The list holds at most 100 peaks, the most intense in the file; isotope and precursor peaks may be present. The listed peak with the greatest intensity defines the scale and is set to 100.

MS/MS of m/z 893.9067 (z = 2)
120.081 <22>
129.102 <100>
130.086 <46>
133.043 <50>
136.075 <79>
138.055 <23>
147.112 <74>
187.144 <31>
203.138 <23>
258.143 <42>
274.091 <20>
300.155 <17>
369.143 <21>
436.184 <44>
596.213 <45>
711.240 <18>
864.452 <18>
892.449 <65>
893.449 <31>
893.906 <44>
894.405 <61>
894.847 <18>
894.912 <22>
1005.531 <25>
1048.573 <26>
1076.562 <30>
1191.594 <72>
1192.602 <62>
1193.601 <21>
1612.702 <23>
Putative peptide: TLRATYGELADC(+57.02)C(+57.02)EK (0.90)
Modified residues: carbamidomethylation on C12 and carbamidomethylation on C13
Elemental formula: C73H119N21O27S2
Calculated mass: 1785.8026 Da
Species: Equus caballus
Peptide ends: one end was not made by the enzyme
Order not fixed by the main ion series: T1-L9, C13-E14
Ion assignments:
* 129.102 = y1-H2O
* 130.086 = y1-NH3
* 133.043 = imm. C(cam)
* 136.075 = imm. Y
* 147.112 = y1
* 187.144 = a2
* 258.143 = y2-H2O
* 300.155 = int GEL
* 436.184 = y3
* 596.213 = y4
* 711.240 = y5
* 893.906 = p²⁺
* 894.405 = p²⁺ 13C
* 894.912 = p²⁺ 13C2
* 1005.531 = b9
* 1048.573 = a10
* 1076.562 = b10
* 1191.594 = b11
* 1192.602 = b11 13C
* 1193.601 = b11 13C2

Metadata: The sample material stems from Equus caballus. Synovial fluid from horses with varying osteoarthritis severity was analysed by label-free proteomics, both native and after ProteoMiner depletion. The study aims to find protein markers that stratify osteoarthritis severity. Sample conditions: material: synovial fluid; extract: ProteoMiner depleted. Proteins were cut into peptides with trypsin. Run on Q Exactive.